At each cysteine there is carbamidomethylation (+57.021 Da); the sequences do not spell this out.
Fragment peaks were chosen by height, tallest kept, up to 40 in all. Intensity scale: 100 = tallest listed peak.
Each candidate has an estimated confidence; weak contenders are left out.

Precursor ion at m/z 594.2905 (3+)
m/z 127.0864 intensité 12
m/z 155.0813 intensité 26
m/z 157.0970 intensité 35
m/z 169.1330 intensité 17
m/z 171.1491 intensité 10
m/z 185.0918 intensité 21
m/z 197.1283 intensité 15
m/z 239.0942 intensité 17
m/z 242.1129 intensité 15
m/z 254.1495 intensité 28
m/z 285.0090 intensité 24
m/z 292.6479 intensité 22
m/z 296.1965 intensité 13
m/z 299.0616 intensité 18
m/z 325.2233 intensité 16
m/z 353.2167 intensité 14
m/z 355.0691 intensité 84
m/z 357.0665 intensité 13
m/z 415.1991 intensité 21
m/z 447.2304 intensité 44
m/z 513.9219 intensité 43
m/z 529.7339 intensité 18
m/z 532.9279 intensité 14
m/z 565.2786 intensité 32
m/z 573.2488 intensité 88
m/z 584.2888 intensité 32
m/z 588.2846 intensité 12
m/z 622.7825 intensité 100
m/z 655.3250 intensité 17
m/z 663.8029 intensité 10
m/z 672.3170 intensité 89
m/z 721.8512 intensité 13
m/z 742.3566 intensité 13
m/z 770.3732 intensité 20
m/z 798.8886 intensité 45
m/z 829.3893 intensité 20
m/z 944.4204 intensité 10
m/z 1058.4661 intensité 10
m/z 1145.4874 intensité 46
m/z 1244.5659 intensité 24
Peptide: SPGPVVVSNN[Deamidated]SSAHGSQR
Confidence in the match: probable
Other possibilities: SPGPVVVSN[Deamidated]NSSAHGSQR (unlikely)
These differ only in where the modification sits.
Modifications: deamidation on N10
Monoisotopic mass: 1779.8500 Da
Mass error: -0.2 ppm
Cleavages seen: 14 of 17
Organism: Homo sapiens
Order not fixed by the main ion series: G15-R18
Peak assignments, taking the likeliest candidate:
int PG-CO 127.0864
int PG 155.0813
a2 157.0970
int PV-CO 169.1330
b2 185.0918
int PV 197.1283
b3 242.1129
int GPV 254.1495
y5++ 292.6479
int PVV 296.1965
int GPVV 353.2167
y8++ 415.1991
y4 447.2304
y15+++ 513.9219
y10++ 529.7339
y16+++ 532.9279
y17+++ 565.2786
y11++ 573.2488
y5 584.2888
prec-H2O+++ 588.2846
y12++ 622.7825
y6 655.3250
y13-NH3++ 663.8029
y13++ 672.3170
y14++ 721.8512
y7 742.3566
y15++ 770.3732
y16++ 798.8886
y8 829.3893
y9 944.4204
y10 1058.4661
y11 1145.4874
y12 1244.5659

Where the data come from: The sample material stems from Homo sapiens. Precursors were fragmented using HCD.